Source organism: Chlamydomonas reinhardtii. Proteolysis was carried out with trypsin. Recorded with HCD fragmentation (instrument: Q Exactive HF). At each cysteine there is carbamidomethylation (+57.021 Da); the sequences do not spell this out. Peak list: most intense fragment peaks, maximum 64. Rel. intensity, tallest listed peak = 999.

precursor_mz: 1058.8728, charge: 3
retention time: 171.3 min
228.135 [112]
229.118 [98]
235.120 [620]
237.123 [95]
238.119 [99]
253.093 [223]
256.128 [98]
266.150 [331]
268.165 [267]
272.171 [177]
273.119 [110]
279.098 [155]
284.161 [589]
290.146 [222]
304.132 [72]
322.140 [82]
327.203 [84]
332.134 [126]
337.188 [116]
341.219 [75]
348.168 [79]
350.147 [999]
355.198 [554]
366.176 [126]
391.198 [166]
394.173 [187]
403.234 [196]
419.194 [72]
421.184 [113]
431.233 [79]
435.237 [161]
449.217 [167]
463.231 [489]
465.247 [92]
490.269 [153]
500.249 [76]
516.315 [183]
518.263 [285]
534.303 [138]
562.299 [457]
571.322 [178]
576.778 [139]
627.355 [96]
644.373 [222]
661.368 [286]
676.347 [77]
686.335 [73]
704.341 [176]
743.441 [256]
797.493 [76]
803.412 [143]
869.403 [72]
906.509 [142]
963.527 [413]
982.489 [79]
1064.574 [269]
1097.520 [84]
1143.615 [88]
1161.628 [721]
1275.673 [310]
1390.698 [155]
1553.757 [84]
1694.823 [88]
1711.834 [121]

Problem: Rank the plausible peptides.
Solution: SPVAYWVPHDIVVGTYDNPTGYVQLIDR 99%

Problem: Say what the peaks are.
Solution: 228.135 [internal VQ] | 229.118 [internal DI] | 235.120 [internal PH] | 238.119 [internal PTG-H2O] | 253.093 [internal HD] | 256.128 [internal PTG] | 266.150 [b3-H2O+] | 268.165 [internal PVA] | 273.119 [y2-NH3+] | 279.098 [internal YD] | 284.161 [b3+] | 290.146 [y2+] | 304.132 [internal GTY-H2O] | 322.140 [internal GTY] | 327.203 [a4+] | 337.188 [b4-H2O+] | 341.219 [internal VQL] | 350.147 [internal PHD] | 355.198 [b4+] | 366.176 [internal HDI] | 391.198 [internal YVQ] | 403.234 [y3+] | 419.194 [internal PTGY] | 421.184 [internal AYW] | 431.233 [internal PVAY] | 449.217 [internal YWV] | 463.231 [internal PHDI] | 465.247 [internal HDIV] | 490.269 [a5+] | 500.249 [b5-H2O+] | 516.315 [y4+] | 518.263 [b5+] | 562.299 [internal PHDIV] | 576.778 [b10++] | 644.373 [y5+] | 661.368 [internal PHDIVV] | 676.347 [a6+] | 686.335 [b6-H2O+] | 704.341 [b6+] | 743.441 [y6+] | 803.412 [b7+] | 906.509 [y7+] | 963.527 [y8+] | 1064.574 [y9+] | 1143.615 [y10-H2O+] | 1161.628 [y10+] | 1275.673 [y11+] | 1390.698 [y12+] | 1553.757 [y13+] | 1711.834 [y15+]

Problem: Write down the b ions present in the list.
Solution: b3, b4, b5, b6, b7 and b10.

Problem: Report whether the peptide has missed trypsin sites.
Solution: Zero missed sites.

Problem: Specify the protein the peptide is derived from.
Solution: FAS1 domain-containing protein (CHLRE_09g394200v5, A0A2K3DDA0), residues 820 to 847 (other genes whose proteins hold it: 1).

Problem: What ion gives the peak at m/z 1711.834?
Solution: m/z 1711.834, ion y15+, the last 15 residues (GTYDNPTGYVQLIDR), charge 1+.